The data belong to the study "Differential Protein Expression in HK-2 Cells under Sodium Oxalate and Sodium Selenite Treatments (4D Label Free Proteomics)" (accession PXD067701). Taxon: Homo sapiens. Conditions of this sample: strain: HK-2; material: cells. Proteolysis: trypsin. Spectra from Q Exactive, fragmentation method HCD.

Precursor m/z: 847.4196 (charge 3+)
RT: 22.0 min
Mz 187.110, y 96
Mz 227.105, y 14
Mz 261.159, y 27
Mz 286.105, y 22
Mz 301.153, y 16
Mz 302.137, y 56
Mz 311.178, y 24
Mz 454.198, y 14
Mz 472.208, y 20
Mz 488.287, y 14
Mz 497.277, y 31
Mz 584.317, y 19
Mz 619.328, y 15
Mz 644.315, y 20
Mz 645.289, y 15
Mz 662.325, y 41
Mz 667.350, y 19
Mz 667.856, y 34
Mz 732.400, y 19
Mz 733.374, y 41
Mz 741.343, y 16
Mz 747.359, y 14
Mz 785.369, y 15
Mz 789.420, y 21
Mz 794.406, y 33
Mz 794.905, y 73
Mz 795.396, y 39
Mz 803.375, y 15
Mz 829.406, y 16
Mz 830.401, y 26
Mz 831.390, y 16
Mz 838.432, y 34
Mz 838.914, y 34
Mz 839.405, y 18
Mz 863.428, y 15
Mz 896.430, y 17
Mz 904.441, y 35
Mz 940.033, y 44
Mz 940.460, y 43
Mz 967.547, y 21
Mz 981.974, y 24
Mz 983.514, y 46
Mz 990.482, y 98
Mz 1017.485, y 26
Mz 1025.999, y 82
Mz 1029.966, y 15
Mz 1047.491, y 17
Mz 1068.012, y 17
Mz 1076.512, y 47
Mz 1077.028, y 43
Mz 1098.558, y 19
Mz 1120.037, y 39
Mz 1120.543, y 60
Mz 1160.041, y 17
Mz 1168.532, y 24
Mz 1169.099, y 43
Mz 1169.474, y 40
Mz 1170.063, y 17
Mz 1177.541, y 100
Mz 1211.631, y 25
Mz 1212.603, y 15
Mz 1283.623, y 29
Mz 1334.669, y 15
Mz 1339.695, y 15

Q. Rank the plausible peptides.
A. SVDSTATADDTHKLDHINMNLNK (prob. 0.99)

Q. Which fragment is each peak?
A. 1177.541 [y21++] | 990.482 [y17++] | 187.110 [b2] | 1025.999 [y18++] | 1120.543 [y20++ 13C] | 302.137 [b3] | 1076.512 [y19++] | 983.514 [y8] | 733.374 [y6] | 1120.037 [y20++] | 904.441 [b17++] | 838.432 [y14-NH3++] | 261.159 [y2] | 1017.485 [y18-NH3++] | 1211.631 [y10] | 981.974 [y17-NH3++] | 1168.532 [y21-H2O++] | 789.420 [y13++] | 472.208 [b5-H2O] | 1098.558 [y9] | 1068.012 [y19-NH3++] | 619.328 [y5] | 1339.695 [y11] | 488.287 [y4]

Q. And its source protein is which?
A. Erbin (ERBIN, Q96RT1), residues 747 to 769.

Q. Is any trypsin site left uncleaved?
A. Yes, 1; the enzyme did not cut after K13.